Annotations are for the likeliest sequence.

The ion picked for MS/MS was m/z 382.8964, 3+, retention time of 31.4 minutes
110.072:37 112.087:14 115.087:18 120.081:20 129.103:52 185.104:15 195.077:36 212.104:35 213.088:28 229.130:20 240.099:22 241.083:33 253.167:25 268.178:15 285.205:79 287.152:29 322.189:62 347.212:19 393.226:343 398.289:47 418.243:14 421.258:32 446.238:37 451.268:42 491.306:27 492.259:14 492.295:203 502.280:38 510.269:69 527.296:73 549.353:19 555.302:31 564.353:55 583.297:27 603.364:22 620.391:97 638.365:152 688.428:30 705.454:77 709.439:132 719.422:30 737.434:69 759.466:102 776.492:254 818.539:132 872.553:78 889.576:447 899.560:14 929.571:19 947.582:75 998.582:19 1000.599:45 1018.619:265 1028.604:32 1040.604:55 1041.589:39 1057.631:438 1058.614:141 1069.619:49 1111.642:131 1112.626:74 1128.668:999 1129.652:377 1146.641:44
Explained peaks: y3 +FRA = 393.226, y4 +V = 492.295, y5 +K = 620.391, y6 +R = 776.492, y7 +I = 889.576, y8 +E = 1018.619, b4 = 527.296, b7²⁺ +KVF = 451.268, b8 +R = 1057.631, y2-NH3 = 229.130, y5-NH3 = 603.364, y6-NH3 = 759.466, y7-NH3 = 872.553, b2-H2O = 240.099, b2-NH3 = 241.083, b4-NH3 = 510.269, b5-NH3 = 638.365, b6-NH3 = 737.434, b8-NH3 = 1040.604, int. RK = 285.205, int. IRK = 398.289, Imm-R-NH3 = 112.087, Imm-F = 120.081
Candidate: QEIRKVFRA
ID confidence: 0.99
Close rivals: none
PTMs: none; Calculated mass: 1145.6669 Da; Error: +0.4 ppm; Bonds covered: 8 of 8; Protein's organism: Homo sapiens; Measured neutral mass: 1145.667 Da; Residues the ladder does not order: none

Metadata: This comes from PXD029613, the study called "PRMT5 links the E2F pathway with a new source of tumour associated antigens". The biological material was derived from Homo sapiens. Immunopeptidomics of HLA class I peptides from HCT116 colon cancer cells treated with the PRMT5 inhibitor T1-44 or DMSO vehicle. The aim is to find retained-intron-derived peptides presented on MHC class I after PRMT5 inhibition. Recorded for this sample: strain: HCT116; material: colon cancer cells. The peptides were analyzed without enzymatic digestion. MS instrument: Orbitrap Fusion Lumos.